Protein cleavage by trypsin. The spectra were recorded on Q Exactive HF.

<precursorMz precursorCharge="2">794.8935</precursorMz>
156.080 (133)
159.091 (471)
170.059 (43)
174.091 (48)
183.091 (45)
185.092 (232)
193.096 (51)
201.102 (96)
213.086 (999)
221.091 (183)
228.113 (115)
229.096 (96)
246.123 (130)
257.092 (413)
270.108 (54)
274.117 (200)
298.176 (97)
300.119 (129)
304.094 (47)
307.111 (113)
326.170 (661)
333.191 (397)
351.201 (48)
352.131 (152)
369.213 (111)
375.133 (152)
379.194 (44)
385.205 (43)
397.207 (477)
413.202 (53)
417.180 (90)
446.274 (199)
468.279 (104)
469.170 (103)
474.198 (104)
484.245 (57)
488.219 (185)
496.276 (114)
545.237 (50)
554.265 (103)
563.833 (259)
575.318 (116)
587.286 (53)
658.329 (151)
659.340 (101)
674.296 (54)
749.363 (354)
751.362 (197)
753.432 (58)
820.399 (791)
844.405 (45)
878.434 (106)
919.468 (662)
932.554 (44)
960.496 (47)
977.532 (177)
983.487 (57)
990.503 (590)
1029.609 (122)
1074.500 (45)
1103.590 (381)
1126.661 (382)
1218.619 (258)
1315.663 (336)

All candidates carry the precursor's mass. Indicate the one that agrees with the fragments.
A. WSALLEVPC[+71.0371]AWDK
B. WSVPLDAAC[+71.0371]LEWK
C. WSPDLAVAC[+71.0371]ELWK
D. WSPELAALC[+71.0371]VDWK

Option: C; peptide: WSPDLAVAC[+71.0371]ELWK. Match counts for b and y ions: 3 for A, 7 for B, 11 for C and 5 for D.

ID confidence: high, 90%
Fragment ions:
159.091,W immonium
185.092,SP internal
213.086,PD internal
246.123,a2
274.117,b2
300.119,SPD internal
304.094,C[+71.0371]E internal
326.170,PDL internal
333.191,y2
375.133,AC[+71.0371]E internal
397.207,PDLA internal
413.202,SPDL internal
417.180,C[+71.0371]EL internal
446.274,y3
474.198,VAC[+71.0371]E internal
488.219,AC[+71.0371]EL internal
496.276,PDLAV internal
575.318,y4
749.363,y5
820.399,y6
919.468,y7
990.503,y8
1103.590,y9
1218.619,y10
1315.663,y11